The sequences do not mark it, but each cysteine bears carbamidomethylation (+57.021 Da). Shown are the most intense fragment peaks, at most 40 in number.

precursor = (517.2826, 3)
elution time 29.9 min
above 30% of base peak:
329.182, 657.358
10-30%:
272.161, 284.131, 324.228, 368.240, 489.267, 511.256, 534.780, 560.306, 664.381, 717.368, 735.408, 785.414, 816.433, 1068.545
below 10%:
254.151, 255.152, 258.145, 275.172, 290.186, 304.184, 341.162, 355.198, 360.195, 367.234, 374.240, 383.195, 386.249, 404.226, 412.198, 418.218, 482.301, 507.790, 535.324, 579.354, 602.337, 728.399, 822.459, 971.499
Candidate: SAPILPWGAPADVQK (prob. 98%)
Modifications: none
Molecular formula: C72H112N18O20
Matched intensity: 69%
Measured neutral mass: 1548.826 Da
Order not shown by the fragments: S1-L5, Q14-K15
Peak labels: 275.17 -> y(2), 374.24 -> y(3), 489.27 -> y(4), 560.31 -> y(5), 657.36 -> y(6), 329.18 -> y(6) 2+, 728.40 -> y(7), 785.41 -> y(8), 971.50 -> y(9), 1068.55 -> y(10), 534.78 -> y(10) 2+, 482.30 -> b(5), 579.35 -> b(6), 822.46 -> b(8), 258.15 -> y(2)-NH3, 324.23 -> internal-PIL, 341.16 -> internal-PWG, 383.20 -> internal-PADV, 412.20 -> internal-PWGA, 511.26 -> internal-PADVQ, 664.38 -> internal-PILPWG

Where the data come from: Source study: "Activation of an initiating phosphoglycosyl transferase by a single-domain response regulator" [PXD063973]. The sample comes from Myxococcus xanthus DK 1622. Sample details: strain: DK1622 background; material: cells. Digested with trypsin. Recorded with HCD fragmentation (instrument: Orbitrap Exploris 480).